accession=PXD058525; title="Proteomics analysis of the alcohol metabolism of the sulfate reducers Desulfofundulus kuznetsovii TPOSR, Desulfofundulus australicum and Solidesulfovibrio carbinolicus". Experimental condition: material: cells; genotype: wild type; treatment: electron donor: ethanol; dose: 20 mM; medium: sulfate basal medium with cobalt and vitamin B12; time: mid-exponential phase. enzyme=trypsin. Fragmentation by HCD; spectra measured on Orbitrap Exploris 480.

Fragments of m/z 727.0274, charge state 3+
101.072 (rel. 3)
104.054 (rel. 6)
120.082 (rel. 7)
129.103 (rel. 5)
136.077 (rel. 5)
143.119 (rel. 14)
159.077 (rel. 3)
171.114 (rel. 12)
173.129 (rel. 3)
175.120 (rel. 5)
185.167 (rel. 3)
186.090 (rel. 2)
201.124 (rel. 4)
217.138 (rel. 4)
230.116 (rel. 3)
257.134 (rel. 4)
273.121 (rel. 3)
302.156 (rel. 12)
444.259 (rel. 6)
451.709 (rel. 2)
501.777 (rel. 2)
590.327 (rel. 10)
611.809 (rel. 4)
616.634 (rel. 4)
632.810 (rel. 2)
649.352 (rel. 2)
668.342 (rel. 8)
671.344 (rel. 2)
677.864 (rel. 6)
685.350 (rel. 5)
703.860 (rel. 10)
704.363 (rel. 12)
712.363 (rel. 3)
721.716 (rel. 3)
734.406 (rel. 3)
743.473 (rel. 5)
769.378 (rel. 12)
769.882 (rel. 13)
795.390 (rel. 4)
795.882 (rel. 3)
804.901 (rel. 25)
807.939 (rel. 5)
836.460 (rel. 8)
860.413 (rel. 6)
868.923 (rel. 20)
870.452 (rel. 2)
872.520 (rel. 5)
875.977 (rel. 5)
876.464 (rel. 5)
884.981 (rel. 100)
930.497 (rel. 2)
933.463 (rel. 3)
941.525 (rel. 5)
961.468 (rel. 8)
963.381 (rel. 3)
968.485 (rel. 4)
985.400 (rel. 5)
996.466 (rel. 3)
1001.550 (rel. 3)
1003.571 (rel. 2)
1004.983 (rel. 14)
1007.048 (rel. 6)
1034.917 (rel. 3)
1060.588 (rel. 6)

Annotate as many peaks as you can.
y1	175.120
y7^2	444.259
y8^2	501.777
y11^2	668.342
y12^2	703.860
y13^2	769.378
y14^2	804.901
y15^2	868.923
y17^2	961.468
y18^2	1004.983
b2	171.114
y15-NH3^2	860.413
y18-NH3^2	996.466
a2	143.119
SGQ internal	273.121
immonium Q	101.072
immonium M	104.054
immonium F	120.082
y12^2 M+1	704.363
y13^2 M+1	769.882

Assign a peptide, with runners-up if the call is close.
GLSGQQAMAAFDDLRNSIER
Posterior probability: 99%
Looks chimeric with: TGAYGMEALALSLR (2+), giving b2 159.077, b3 230.116, y8 872.520, y9 1003.571, y10 1060.588